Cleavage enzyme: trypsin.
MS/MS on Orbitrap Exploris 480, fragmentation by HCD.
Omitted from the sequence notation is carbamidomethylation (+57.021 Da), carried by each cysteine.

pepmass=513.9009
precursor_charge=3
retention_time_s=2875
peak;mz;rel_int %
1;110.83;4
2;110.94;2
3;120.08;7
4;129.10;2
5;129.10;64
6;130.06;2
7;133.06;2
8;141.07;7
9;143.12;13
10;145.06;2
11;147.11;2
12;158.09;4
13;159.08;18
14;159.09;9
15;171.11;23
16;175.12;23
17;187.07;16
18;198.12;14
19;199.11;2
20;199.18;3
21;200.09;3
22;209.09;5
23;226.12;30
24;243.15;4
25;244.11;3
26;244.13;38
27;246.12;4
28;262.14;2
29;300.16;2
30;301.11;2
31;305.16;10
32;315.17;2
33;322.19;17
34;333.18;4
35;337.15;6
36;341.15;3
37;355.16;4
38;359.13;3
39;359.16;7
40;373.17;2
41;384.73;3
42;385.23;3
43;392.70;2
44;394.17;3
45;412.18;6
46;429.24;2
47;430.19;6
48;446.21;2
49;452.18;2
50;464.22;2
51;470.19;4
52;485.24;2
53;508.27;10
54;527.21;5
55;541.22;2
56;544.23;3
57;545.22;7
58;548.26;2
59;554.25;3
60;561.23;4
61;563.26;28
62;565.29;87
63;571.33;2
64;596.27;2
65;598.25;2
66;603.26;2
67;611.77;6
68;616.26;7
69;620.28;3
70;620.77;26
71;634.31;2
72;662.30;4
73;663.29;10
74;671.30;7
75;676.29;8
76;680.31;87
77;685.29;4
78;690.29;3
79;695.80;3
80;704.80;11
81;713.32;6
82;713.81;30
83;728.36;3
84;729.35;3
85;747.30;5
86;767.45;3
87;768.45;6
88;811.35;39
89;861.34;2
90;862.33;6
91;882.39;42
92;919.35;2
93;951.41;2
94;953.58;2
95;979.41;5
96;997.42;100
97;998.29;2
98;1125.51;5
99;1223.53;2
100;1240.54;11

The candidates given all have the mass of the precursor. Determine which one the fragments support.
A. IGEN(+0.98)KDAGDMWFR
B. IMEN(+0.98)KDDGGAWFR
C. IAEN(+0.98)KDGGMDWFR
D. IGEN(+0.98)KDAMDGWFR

The answer is IGEN(+0.98)KDAMDGWFR, option D.

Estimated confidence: 99%
Peak annotations: 175.12 y1, 322.19 y2, 508.27 y3, 565.29 y4, 680.31 y5, 811.35 y6, 882.39 y7, 997.42 y8, 1125.51 y9, 563.26 y9 2+, 1240.54 y10, 620.77 y10 2+, 685.29 y11 2+, 713.81 y12 2+, 171.11 b2, 300.16 b3, 729.35 b7, 158.09 y1-NH3, 305.16 y2-NH3, 246.12 y3-NH3 2+, 548.26 y4-NH3, 662.30 y5-H2O, 663.29 y5-NH3, 979.41 y8-H2O, 554.25 y9-H2O 2+, 611.77 y10-H2O 2+, 676.29 y11-H2O 2+, 704.80 y12-H2O 2+, 143.12 a2, 159.08 GE-CO internal, 187.07 GE internal, 244.11 GW internal, 244.13 N(+0.98)K internal, 315.17 KDA internal, 355.16 EN(+0.98)K-H2O internal, 359.13 DGW internal, 359.16 N(+0.98)KD internal, 373.17 EN(+0.98)K internal, 430.19 GEN(+0.98)K internal, 446.21 KDAM internal, 120.08 imm. F, 159.09 imm. W